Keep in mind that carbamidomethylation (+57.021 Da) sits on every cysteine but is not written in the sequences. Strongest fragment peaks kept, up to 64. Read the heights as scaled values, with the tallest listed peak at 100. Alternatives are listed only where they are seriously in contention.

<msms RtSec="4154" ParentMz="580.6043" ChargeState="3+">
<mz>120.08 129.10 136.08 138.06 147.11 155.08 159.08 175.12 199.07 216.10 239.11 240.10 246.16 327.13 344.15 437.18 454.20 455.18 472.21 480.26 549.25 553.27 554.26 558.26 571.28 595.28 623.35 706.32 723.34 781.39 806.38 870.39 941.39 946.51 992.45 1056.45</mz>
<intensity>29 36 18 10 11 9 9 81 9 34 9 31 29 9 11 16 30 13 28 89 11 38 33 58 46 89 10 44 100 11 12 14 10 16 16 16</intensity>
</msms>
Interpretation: QQSQVLDAM(ox)QDSFAR (99%)
Mods: oxidation on M9
Molecular formula: C71H114N22O27S
Calculated mass: 1738.7944 Da
Matched intensity: 78%
Stretches of unproven order: Q2-S3, D7-A8, S12-F13
Explained peaks: y1 +R at 175.12; y2 +A at 246.16; y4 +SF at 480.26; y5 +D at 595.28; y6 +Q at 723.34; y7 +M(ox) at 870.39; y9 +DA at 1056.45; y14(2+) at 806.38; b3 +QQS at 344.15; b4 +Q at 472.21; b5 +V at 571.28; y6-NH3 at 706.32; y9-CH4SO at 992.45; b2-H2O at 239.11; b2-NH3 at 240.10; b3-NH3 at 327.13; b4-H2O at 454.20; b4-NH3 at 455.18; b5-H2O at 553.27; b5-NH3 at 554.26; b7-H2O at 781.39; internal-QS at 216.10; F immonium at 120.08

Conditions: The peptides result from digestion with trypsin. The instrument was Q Exactive Plus.